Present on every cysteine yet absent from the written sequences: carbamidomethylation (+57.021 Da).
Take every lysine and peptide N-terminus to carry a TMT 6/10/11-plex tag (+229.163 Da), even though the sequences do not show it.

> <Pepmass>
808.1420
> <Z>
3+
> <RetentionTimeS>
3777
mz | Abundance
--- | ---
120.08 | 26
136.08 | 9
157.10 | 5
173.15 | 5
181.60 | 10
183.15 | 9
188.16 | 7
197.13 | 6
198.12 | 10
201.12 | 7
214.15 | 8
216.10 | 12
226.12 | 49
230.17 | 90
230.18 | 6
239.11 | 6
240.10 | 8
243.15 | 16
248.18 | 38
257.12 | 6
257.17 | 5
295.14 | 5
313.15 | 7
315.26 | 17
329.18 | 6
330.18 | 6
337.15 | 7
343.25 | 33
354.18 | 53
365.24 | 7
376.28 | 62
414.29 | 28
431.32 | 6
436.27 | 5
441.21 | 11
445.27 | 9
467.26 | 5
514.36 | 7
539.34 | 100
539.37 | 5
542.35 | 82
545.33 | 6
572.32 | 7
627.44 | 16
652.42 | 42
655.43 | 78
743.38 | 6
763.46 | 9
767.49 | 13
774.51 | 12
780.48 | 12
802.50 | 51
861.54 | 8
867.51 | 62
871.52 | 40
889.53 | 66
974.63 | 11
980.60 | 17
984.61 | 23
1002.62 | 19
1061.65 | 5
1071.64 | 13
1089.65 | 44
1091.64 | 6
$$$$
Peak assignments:
m/z 376.28: y1 +K
m/z 539.34: y2 +Y
m/z 652.42: y3 +I
m/z 780.48: y4 +Q
m/z 867.51: y5 +S
m/z 980.60: y6 +I
m/z 343.25: b1 +I
m/z 414.29: b2 +A
m/z 542.35: b3 +Q
m/z 655.43: b4 +L
m/z 802.50: b5 +F
m/z 889.53: b6 +S
m/z 1002.62: b7 +I
m/z 1089.65: b8 +S
m/z 763.46: y4-NH3
m/z 1091.64: y7-NH3
m/z 871.52: b6-H2O
m/z 984.61: b7-H2O
m/z 1071.64: b8-H2O
m/z 315.26: a1
m/z 514.36: a3
m/z 627.44: a4
m/z 774.51: a5
m/z 861.54: a6
m/z 974.63: a7
m/z 1061.65: a8
m/z 198.12: internal PQ-CO
m/z 201.12: internal SI
m/z 216.10: internal SQ
m/z 226.12: internal PQ
m/z 257.12: internal QQ
m/z 295.14: internal SPQ-H2O
m/z 313.15: internal SPQ
m/z 329.18: internal QIS
m/z 354.18: internal PQQ
m/z 441.21: internal SPQQ
m/z 467.26: internal PQQI
m/z 120.08: Imm-F
m/z 136.08: Imm-Y
m/z 230.17: tag ion
Sequences that fit:
* IAQLFSISPQQISQIYK, 99%
Mods: only the fixed ones; Formula: C107[13C]8H186N24[15N]2O30; Calculated monoisotopic mass: 2421.4037 Da; Error: +0.2 ppm; Organism: Rattus norvegicus; Order not fixed by the main ion series: P9-Q11

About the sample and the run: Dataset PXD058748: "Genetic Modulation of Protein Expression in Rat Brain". The material is from Rattus norvegicus. Enzyme: trypsin. Precursors were fragmented using HCD; instrument: Orbitrap Fusion.